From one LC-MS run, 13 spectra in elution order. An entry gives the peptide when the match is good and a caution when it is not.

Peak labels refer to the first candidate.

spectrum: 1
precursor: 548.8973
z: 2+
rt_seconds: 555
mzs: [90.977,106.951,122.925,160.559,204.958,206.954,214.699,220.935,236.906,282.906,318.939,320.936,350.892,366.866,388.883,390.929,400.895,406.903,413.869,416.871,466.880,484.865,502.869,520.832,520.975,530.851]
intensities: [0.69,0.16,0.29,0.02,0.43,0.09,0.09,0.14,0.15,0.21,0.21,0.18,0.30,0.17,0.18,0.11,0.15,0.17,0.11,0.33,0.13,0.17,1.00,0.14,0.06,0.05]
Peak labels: no assignments
Proposed peptide: none found

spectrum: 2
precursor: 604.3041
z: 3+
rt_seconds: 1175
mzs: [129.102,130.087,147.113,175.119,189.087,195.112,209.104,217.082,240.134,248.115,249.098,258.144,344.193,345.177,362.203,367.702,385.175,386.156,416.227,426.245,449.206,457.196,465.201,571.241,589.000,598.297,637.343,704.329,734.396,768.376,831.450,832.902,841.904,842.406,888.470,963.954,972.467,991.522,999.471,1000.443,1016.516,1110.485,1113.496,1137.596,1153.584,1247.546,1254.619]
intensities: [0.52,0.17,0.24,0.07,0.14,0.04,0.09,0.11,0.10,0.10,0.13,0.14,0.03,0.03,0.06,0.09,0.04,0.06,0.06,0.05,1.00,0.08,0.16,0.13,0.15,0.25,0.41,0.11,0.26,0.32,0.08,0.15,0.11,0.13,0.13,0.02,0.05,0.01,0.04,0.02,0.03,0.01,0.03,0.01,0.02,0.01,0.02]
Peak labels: no assignments
Proposed peptide: no reliable match

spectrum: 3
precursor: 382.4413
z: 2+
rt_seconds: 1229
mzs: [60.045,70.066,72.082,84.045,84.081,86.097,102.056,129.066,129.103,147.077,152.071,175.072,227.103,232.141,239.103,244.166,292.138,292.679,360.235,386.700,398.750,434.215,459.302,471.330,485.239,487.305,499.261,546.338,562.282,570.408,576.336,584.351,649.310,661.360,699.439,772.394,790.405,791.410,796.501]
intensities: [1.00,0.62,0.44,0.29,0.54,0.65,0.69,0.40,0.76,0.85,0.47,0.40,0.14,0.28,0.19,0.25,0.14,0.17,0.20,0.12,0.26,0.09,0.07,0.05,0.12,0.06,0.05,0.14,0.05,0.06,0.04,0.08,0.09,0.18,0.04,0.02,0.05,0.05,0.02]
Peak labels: no assignments
Proposed peptide: unassigned

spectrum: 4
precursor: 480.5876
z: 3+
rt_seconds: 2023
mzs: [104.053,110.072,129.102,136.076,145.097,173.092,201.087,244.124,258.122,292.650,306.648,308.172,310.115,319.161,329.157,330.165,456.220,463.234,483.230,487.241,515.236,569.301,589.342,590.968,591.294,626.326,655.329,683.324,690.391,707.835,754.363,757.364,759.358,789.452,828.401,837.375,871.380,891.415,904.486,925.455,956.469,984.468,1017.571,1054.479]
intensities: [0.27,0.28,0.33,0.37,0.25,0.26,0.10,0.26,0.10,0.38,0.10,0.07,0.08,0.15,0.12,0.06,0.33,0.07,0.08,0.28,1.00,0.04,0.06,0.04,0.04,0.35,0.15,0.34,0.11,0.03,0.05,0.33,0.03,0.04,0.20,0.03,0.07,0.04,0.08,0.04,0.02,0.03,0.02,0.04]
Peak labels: 589.342 y5 | 690.391 y6 +T | 789.452 y7 +V | 904.486 y8 +D | 1017.571 y9 +L | 129.102 y1-H2O | 136.076 Imm-Y
Proposed peptide: TGYTLDVTTGQRK
Confidence: high
Other possibilities: none in contention
Probable co-eluting peptide: RDGWPAMGIHGDK, charge 3, m/z 480.57; its peaks: 319.161 y3 | 329.157 b3 | 456.220 y4 | 515.236 b4 | 569.301 y5 | 626.326 y6 | 683.324 b6 | 757.364 y7 | 828.401 y8 | 925.455 y9 | 984.468 b9

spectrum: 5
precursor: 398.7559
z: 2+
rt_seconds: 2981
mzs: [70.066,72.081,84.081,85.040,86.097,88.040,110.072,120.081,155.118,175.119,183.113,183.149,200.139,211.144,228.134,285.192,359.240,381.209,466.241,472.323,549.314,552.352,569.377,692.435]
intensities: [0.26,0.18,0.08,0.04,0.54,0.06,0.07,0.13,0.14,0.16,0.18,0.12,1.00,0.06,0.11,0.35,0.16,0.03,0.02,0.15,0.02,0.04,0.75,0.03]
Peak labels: 175.119 y1 +R | 359.240 y3 +AL | 472.323 y4 +L | 569.377 y5 +P | 285.192 y5++ | 228.134 b2 +NL | 552.352 y5-NH3 | 200.139 a2 | 183.149 internal-LP-CO | 211.144 internal-LP | 70.066 Imm-P | 86.097 Imm-L/I
Proposed peptide: NLPLALR
Confidence: moderate
Other possibilities: none in contention

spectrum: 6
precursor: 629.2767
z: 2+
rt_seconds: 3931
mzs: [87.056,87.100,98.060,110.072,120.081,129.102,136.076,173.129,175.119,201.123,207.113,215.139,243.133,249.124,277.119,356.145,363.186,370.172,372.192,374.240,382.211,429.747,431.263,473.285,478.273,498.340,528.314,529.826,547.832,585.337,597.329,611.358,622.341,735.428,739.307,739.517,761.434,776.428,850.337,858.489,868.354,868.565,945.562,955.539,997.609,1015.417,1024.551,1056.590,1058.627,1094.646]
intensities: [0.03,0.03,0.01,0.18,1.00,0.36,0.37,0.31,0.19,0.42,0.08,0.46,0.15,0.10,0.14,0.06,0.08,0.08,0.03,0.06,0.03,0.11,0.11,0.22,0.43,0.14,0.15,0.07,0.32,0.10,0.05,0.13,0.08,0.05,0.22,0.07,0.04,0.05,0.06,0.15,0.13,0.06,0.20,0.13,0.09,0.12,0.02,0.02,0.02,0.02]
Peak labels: 363.186 y3 +TDK | 739.307 y6 +SWC | 868.354 y7 +E | 1015.417 y8 +F | 243.133 b2 +EL | 129.102 y1-H2O | 850.337 y7-H2O | 372.192 b3-H2O | 215.139 a2 | 120.081 Imm-F
Proposed peptide: ELFESWCTDK
Confidence: moderate
Other possibilities: none in contention
Probable co-eluting peptide: SLTPPMLSGVVR, charge 2, m/z 628.85; its peaks: 175.119 y1 | 201.123 b2 | 761.434 y7 | 858.489 y8 | 955.539 y9 | 1056.590 y10

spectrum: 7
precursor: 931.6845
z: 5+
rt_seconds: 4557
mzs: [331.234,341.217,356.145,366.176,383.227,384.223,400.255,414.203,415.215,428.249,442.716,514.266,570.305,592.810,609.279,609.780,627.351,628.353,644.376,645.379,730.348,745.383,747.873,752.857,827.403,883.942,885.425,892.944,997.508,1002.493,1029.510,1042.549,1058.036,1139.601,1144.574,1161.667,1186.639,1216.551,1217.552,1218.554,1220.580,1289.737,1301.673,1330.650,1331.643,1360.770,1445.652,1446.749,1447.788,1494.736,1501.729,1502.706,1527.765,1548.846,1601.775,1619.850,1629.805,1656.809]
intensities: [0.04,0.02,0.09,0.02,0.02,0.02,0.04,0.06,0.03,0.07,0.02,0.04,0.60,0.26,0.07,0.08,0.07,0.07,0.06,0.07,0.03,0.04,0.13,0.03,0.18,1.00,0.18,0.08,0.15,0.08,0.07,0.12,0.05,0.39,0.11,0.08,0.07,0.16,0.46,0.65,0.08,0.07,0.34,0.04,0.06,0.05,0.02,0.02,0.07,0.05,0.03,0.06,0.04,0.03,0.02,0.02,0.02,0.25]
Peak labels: no assignments
Proposed peptide: unknown
Some peaks fit a peptide that may have been co-isolated: VSIPERYVELDPEEPPSLEELQAR, charge 3, m/z 932.47; its peaks: 745.383 y6 | 1042.549 y9 | 1139.601 y10 | 1186.639 b10 | 1301.673 b11 | 1494.736 y13 | 1527.765 b13 | 1656.809 b14

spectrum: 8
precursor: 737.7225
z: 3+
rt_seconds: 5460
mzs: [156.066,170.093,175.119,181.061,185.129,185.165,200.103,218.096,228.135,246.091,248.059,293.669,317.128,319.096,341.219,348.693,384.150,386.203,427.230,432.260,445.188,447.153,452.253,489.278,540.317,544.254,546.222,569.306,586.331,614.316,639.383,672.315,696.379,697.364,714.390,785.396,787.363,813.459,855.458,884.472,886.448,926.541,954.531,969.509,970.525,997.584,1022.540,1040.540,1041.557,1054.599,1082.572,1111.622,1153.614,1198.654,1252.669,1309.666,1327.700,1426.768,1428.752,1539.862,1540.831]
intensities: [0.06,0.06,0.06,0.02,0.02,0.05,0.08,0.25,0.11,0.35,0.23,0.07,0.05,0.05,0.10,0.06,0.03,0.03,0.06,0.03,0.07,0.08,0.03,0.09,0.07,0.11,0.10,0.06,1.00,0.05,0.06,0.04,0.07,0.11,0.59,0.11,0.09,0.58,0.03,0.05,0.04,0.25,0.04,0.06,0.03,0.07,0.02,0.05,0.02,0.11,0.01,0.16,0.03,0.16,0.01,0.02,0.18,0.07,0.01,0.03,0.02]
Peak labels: no assignments
Proposed peptide: not identified

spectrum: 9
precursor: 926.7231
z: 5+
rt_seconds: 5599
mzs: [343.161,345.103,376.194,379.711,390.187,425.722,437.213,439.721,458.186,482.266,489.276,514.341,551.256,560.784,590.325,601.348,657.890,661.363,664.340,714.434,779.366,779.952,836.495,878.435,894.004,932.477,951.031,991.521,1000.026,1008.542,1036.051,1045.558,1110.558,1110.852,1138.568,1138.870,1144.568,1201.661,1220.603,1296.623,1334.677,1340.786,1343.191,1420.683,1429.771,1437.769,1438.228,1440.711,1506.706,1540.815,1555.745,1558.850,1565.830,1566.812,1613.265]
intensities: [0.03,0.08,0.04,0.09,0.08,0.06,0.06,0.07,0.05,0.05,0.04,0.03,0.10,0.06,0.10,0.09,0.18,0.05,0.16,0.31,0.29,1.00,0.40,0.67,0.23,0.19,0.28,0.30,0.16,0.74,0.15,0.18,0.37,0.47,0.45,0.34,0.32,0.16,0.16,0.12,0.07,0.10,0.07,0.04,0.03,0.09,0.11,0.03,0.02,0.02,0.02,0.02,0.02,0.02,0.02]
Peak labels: no assignments
Proposed peptide: unknown

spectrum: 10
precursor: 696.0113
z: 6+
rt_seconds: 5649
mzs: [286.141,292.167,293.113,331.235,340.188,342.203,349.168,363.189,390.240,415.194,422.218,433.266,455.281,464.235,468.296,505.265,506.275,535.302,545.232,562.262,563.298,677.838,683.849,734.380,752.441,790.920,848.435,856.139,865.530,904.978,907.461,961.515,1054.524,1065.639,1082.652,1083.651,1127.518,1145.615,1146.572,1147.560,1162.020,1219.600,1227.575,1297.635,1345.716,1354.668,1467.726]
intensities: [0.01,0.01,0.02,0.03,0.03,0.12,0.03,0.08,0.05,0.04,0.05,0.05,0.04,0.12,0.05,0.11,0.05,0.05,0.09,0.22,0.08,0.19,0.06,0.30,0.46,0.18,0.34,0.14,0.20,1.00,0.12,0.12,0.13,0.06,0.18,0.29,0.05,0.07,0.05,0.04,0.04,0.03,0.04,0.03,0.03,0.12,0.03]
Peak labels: 331.235 y3 +LAK | 468.296 y4 +H | 752.441 y7 +GNL | 865.530 y8 +I | 433.266 y8++ | 1065.639 y10 +SL | 415.194 b4 | 562.262 b5 +F | 545.232 b5-NH3 | 422.218 internal-GNLH
Proposed peptide: DKGNFYEASDWFKEALQINQDHPDAWSLIGNLHLAK
Confidence: low
Other possibilities: none in contention

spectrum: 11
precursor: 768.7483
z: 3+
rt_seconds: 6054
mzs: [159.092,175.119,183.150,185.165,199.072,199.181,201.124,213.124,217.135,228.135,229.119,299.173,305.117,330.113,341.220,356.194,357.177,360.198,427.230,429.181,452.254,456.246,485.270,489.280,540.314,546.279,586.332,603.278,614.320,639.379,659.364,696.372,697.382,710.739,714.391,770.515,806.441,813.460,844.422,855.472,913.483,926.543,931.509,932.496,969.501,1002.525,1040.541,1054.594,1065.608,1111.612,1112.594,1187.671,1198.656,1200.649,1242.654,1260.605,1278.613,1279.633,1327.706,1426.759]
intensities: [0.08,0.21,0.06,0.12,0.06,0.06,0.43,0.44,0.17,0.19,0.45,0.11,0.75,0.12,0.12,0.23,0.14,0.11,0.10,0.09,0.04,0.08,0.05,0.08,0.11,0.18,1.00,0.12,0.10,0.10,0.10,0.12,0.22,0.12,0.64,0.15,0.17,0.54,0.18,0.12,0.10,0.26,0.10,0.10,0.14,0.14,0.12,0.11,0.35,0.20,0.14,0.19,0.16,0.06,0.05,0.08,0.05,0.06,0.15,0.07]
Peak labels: no assignments
Proposed peptide: not identified

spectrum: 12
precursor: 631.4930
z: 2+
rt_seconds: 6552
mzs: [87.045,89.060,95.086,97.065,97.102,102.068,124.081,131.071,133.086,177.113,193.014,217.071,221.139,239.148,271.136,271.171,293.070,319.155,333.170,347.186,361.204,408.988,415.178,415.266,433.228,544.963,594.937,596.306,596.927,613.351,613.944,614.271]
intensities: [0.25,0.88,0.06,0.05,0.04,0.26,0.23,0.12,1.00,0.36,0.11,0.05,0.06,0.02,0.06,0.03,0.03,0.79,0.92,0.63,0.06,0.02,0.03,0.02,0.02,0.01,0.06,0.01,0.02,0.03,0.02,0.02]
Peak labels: no assignments
Proposed peptide: no peptide assigned

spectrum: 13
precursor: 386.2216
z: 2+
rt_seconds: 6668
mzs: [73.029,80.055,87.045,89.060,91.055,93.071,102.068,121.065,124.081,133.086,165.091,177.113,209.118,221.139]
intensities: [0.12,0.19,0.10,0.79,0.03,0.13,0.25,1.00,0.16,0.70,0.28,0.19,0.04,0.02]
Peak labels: no assignments
Proposed peptide: no peptide assigned

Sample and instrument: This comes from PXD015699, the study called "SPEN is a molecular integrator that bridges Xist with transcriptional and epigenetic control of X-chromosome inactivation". The sample comes from Mus musculus. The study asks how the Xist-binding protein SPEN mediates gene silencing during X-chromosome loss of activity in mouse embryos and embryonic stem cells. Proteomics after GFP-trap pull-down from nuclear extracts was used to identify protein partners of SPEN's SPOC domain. Experimental condition: material: nuclear extract; extract: GFP-trap immunoprecipitate. Enzyme used for proteolysis: trypsin. Instrument: Q Exactive HF-X (fragmentation by HCD).